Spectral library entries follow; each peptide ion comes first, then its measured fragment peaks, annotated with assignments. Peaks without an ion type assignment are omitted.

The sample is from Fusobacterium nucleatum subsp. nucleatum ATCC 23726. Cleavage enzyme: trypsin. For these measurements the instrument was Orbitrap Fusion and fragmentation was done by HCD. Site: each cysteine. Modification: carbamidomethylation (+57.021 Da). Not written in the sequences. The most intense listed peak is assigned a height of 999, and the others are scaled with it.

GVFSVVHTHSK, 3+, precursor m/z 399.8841
110.071=169 Imm-H
120.081=999 Imm-F
129.102=958 a2
130.086=144 y1-NH3
147.113=184 y1
157.097=67 b2
159.113=124 internal SV-CO
187.108=62 internal SV
207.113=112 internal FS-CO
216.135=28 y2-H2O
217.097=73 internal FS-H2O
221.104=23 internal HT-H2O
225.099=57 internal HS
234.145=109 y2
235.108=104 internal FS
237.135=37 internal VH
239.114=114 internal HT
296.154=30 y5-H2O^2
305.159=45 y5^2
308.135=16 internal THS-H2O
316.166=58 internal VFS-H2O
326.147=31 internal THS
334.178=20 internal VFS
338.183=24 internal VHT
345.688=19 y6-H2O^2
353.194=55 y3-H2O
354.694=24 y6^2
371.204=119 y3
447.744=20 y8^2
454.242=37 y4-H2O
463.206=21 internal HTHS
472.252=104 y4
591.301=64 y5-H2O
609.312=87 y5
690.370=25 y6-H2O
708.380=78 y6
807.449=20 y7
894.481=22 y8
Est. probability: 0.99

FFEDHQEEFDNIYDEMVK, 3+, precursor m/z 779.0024
200.140=130 internal NI-CO
228.135=64 internal NI
230.078=101 internal DN
245.077=198 internal ED
246.182=285 y2
249.124=62 internal FE-CO
251.103=60 internal YD-CO
253.093=90 internal DH
261.090=71 internal EM
263.103=97 internal FD
266.125=89 internal HQ
267.150=717 a2
277.118=52 internal FE
279.098=208 internal YD
295.145=191 b2
343.161=54 internal DNI
364.126=106 internal EDH-H2O
376.118=183 internal DEM
377.148=73 internal FDN
377.223=184 y3
381.152=100 internal DHQ
382.137=104 internal EDH
387.151=68 internal QEE
408.141=590 internal YDE
475.184=62 internal DEMV
488.255=107 y4-H2O
506.265=260 y4
510.196=132 internal EDHQ
524.211=49 internal HQEE
539.182=224 internal YDEM
621.293=348 y5
648.279=104 a5
676.275=171 b5
693.300=84 y11-NH3^2
784.357=999 y6
804.333=199 b6
897.442=171 y7
933.377=277 b7
1011.483=109 y8
1034.424=53 a8
1062.418=405 b8
1126.514=77 y9
1209.484=55 b9
1210.484=62 b9 isotope
1255.563=111 y10-H2O
1324.518=166 b10
1421.542=92 b11-NH3
1438.560=116 b11
1439.563=136 b11 isotope
Est. probability: 0.99

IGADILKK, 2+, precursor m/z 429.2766
101.107=22 Imm-K
129.102=999 y1-H2O
130.086=239 y1-NH3
143.118=132 a2
147.113=376 y1
171.113=333 b2
242.150=54 b3
244.093=519 internal GAD
257.198=124 y2-H2O
258.182=42 y2-NH3
275.208=513 y2
300.156=148 internal ADI
329.183=507 a4
339.167=26 b4-H2O
342.203=35 internal DIL
344.225=15 y6^2
357.178=671 b4
370.282=17 y3-H2O
372.735=24 y7^2
388.293=264 y3
413.240=23 internal ADIL
442.267=189 a5
452.249=27 b5-H2O
470.260=165 b5
501.377=179 y4
616.405=88 y5
687.441=86 y6
726.452=21 y7-H2O
744.463=649 y7
Est. probability: 0.99

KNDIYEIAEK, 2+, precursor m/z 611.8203
129.103=999 y1-H2O
130.087=274 y1-NH3
136.076=154 Imm-Y
147.113=457 y1
226.119=103 b2-NH3
258.146=647 y2-H2O
276.156=160 y2
341.147=95 b3-NH3
347.194=315 y3
358.173=105 b3
460.278=203 y4
471.258=72 b4
589.320=100 y5
746.336=120 b6-NH3
752.384=219 y6
763.365=165 b6
865.468=94 y7
876.442=94 b7
980.491=99 y8
1094.538=163 y9
Est. probability: 0.99

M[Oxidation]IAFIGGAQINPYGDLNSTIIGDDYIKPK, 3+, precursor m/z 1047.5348
197.129=124 b2-CH4SO
226.155=113 y2-H2O
228.134=121 internal IGG
233.132=696 a2
244.166=299 y2
261.127=736 b2
268.166=204 b3-CH4SO
314.149=167 internal GGAQ
332.164=999 b3
332.198=85 internal IAF
355.234=103 y3-NH3
356.192=76 internal QIN
372.261=247 y3
415.235=134 b4-CH4SO
427.231=129 internal AQIN
433.173=226 internal PYGD
451.147=111 internal GDDY
451.238=93 a4
453.246=93 internal QINP
479.233=358 b4
648.408=102 y5
660.302=144 internal PYGDLN
706.362=201 b7
763.436=92 y6
905.456=97 b9
935.485=306 y8
1161.652=108 y10
1331.689=138 y25^2
1349.729=86 y12
1463.779=230 y13
1748.901=99 y16
Est. probability: 0.99